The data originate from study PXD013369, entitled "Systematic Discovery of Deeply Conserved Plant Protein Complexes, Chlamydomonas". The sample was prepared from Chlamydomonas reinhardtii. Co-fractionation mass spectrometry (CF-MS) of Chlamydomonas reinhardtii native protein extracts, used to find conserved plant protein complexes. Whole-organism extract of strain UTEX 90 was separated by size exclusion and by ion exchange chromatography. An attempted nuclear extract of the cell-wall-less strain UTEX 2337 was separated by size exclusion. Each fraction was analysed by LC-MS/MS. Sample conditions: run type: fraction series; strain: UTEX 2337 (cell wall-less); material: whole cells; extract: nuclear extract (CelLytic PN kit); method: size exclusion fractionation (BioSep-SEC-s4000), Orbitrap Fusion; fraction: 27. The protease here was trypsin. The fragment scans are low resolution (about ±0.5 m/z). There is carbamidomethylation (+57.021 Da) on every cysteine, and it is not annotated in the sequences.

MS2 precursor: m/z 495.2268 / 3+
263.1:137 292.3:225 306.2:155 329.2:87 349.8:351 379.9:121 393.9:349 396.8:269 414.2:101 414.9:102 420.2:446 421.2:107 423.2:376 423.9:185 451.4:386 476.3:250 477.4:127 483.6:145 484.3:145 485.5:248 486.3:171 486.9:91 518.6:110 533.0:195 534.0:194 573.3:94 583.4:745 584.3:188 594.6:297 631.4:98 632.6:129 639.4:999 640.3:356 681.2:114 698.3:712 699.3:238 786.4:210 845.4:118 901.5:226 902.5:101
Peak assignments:
306.2  y(2)
420.2  y(3)
583.4  y(4)
292.3  y(4)^2
698.3  y(5)
349.8  y(5)^2
845.4  y(6)
423.2  y(6)^2
329.2  b(3)
476.3  b(4)
639.4  b(5)
786.4  b(6)
393.9  b(6)^2
901.5  b(7)
451.4  b(7)^2
533.0  b(8)^2
421.2  y(3) 13C
584.3  y(4) 13C
640.3  b(5) 13C
699.3  y(5) 13C
902.5  b(7) 13C
Rank 1: KAEFYFDYNMR (secure, 99%)
Modifications: none
Chemical formula: C69H94N16O19S
Calculated mass: 1482.6602 Da
Precursor mass error: -1.1 ppm
Matched intensity: 70%
Cleavages seen: 7 of 10
Precursor neutral mass: 1482.659 Da